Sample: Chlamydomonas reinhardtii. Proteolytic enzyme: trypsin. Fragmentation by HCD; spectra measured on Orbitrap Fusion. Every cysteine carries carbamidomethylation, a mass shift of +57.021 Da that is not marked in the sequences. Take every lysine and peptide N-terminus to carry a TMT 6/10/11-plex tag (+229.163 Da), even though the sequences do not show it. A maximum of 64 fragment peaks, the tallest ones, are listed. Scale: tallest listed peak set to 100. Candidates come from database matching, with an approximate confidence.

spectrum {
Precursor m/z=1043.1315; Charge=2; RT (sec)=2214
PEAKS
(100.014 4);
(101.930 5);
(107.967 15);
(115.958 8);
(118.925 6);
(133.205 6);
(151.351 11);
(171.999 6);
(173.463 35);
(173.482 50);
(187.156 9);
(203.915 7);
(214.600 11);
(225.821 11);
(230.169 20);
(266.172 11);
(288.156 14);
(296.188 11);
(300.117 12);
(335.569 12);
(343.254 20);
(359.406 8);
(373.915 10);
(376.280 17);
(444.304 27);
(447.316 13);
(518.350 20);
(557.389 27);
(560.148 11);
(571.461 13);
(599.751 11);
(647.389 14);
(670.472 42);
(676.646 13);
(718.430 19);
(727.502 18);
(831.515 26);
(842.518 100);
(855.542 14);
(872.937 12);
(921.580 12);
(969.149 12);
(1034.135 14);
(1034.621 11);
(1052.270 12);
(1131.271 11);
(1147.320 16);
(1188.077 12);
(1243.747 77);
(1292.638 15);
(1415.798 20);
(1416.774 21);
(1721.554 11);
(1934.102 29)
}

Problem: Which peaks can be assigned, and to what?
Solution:
mz,ion
230.169,intact tag
343.254,b1
376.280,y1
444.304,b2
447.316,y2
518.350,y3
557.389,b3
647.389,y4
670.472,b4
718.430,y5
727.502,b5
831.515,y6
842.518,b6
1034.135,precursor-H2O^2
1034.621,precursor-NH3^2
1243.747,y10
1415.798,y12

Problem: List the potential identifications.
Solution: ITLLGDPTTILAEAAK 99%

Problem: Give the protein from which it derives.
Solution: Phosphate acetyltransferase (CHLRE_09g396650v5, A8IZZ9), residues 493 to 508.